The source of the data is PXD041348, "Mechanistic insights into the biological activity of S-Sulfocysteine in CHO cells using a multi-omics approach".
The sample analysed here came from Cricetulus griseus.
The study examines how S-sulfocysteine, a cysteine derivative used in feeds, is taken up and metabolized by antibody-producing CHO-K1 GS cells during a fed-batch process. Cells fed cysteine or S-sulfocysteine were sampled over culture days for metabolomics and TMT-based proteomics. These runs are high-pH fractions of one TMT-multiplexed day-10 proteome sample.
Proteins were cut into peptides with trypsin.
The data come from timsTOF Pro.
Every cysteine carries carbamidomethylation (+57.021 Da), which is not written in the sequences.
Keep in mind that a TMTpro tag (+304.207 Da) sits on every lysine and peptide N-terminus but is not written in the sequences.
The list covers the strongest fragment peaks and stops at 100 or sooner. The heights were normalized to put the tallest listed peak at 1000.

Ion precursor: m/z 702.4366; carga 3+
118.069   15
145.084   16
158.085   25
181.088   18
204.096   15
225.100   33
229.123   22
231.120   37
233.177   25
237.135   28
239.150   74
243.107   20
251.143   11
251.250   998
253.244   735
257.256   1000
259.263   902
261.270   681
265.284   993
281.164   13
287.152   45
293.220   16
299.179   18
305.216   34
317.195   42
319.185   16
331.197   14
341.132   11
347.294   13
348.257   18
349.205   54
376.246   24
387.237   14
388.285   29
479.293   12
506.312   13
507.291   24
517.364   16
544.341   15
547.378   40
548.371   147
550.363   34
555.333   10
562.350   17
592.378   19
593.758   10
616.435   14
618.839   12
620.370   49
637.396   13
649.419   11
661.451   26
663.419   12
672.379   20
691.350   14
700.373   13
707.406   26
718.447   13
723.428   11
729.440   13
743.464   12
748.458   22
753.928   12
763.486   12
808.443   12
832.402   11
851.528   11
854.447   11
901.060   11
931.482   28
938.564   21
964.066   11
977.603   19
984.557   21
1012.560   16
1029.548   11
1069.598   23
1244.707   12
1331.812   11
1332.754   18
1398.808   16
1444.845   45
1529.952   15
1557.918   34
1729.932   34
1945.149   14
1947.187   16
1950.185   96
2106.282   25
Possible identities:
1. AMLSTGFKIPK (probable, 90%)
Modifications: only the fixed ones; Molecular formula: C79[13C]21H168N16[15N]6O23S; Calculated mass: 2104.2900 Da; Explained intensity: 7%; Bond coverage: 8 of 10; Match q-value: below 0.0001; Precursor neutral mass: 2104.288 Da; Stretches of unproven order: G6-F7, P10-K11
Marked peaks: a1 = 348.257, b1 = 376.246, a2 = 479.293, b2 = 507.291, y4++ = 547.378, y2 = 548.371, a3 = 592.378, b3 = 620.370, y6++ = 649.419, y3 = 661.451, b4 = 707.406, y8++ = 743.464, b5 = 808.443, b7 = 1012.560, b8 = 1444.845, b9 = 1557.918